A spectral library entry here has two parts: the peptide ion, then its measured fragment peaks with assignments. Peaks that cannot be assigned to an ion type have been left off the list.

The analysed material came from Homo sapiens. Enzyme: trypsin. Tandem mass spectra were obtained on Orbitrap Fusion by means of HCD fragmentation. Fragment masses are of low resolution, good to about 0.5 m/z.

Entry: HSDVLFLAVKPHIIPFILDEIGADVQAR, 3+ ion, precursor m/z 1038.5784
x=225.2 y=33 [b2]
x=237.2 y=38 [y4++]
x=340.2 y=36 [b3]
x=439.3 y=46 [b4]
x=473.3 y=35 [y4]
x=552.4 y=40 [b5]
x=699.4 y=35 [b6]
x=716.4 y=43 [y7]
x=785.9 y=46 [b14++]
x=812.5 y=31 [b7]
x=829.5 y=36 [y8]
x=883.6 y=31 [b8]
x=958.5 y=35 [y9]
x=959.6 y=24 [y9 isotope]
x=982.6 y=53 [b9]
x=983.6 y=31 [b9 isotope]
x=1002.9 y=37 [y18++]
x=1032.9 y=27 [precursor-H2O+++]
x=1073.6 y=39 [y10]
x=1074.6 y=26 [y10 isotope]
x=1186.6 y=39 [y11]
x=1187.6 y=28 [y11 isotope]
x=1282.0 y=30 [y23++]
x=1446.7 y=32 [y13]
x=1543.8 y=93 [y14]
x=1544.8 y=100 [y14 isotope]
Assignment confidence: near certain

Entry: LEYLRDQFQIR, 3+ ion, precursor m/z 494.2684
x=120.2 y=12 [imm F]
x=136.1 y=13 [imm Y]
x=175.1 y=20 [y1]
x=215.2 y=24 [a2]
x=243.1 y=12 [b2]
x=488.4 y=33 [precursor-H2O+++]
x=538.4 y=11 [y8++]
x=620.0 y=100 [y9++]
x=675.5 y=11 [b5]
x=684.6 y=58 [y10++]
x=691.6 y=10 [y5]
x=788.4 y=6 [y6-H2O]
x=806.4 y=6 [y6]
Assignment confidence: near certain

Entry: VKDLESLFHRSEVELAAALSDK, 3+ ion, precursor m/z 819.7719
x=129.2 y=100 [y1-H2O]
x=147.2 y=18 [y1]
x=228.2 y=19 [b2]
x=262.2 y=18 [y2]
x=343.3 y=16 [b3]
x=349.2 y=18 [y3]
x=586.4 y=20 [y6-H2O]
x=721.6 y=13 [b12++]
x=763.5 y=19 [y14++]
x=787.1 y=38 [y21+++]
x=837.1 y=17 [y15++]
x=927.7 y=12 [b16++]
x=937.2 y=38 [y17++]
x=998.8 y=20 [b18++]
x=1001.8 y=34 [y18++]
x=1057.9 y=16 [y19++]
x=1115.8 y=86 [y20++]
Assignment confidence: near certain